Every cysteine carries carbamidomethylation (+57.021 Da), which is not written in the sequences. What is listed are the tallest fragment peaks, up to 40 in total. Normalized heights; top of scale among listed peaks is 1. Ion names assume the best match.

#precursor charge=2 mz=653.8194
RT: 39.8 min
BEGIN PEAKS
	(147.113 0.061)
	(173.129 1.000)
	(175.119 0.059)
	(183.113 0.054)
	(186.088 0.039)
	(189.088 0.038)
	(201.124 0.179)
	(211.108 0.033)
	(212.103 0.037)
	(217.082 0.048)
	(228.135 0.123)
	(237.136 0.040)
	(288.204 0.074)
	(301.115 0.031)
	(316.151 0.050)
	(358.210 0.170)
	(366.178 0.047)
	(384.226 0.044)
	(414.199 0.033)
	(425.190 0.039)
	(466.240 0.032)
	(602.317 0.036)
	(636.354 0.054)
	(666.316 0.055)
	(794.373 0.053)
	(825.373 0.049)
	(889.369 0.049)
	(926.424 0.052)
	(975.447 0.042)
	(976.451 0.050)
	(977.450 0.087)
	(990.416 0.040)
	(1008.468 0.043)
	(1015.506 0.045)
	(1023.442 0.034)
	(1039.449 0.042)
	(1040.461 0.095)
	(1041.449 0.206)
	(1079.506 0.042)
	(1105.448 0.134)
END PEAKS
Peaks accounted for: 147.113 (y1+) | 666.316 (y6+) | 794.373 (y7+) | 1008.468 (y9+) | 1079.506 (y10+) | 228.135 (b2+) | 414.199 (b4+) | 602.317 (y6-CH4SO+) | 1015.506 (y10-CH4SO+) | 211.108 (b2-NH3+)
Interpretation: LNADVQAETAM[Oxidation]K
Estimated confidence: 0.90
Molecular formula: C53H91N15O21S
Share of listed intensity explained: 15%

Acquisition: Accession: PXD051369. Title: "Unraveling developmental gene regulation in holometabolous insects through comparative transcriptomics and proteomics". The sample originates from Bombyx mori. Sample conditions: material: whole animal; time: pupa, day 3 post-pupation; stage: pupa. The proteins had been digested by trypsin. The peptide ions were fragmented by HCD; the mass spectrometer was Orbitrap Exploris 480.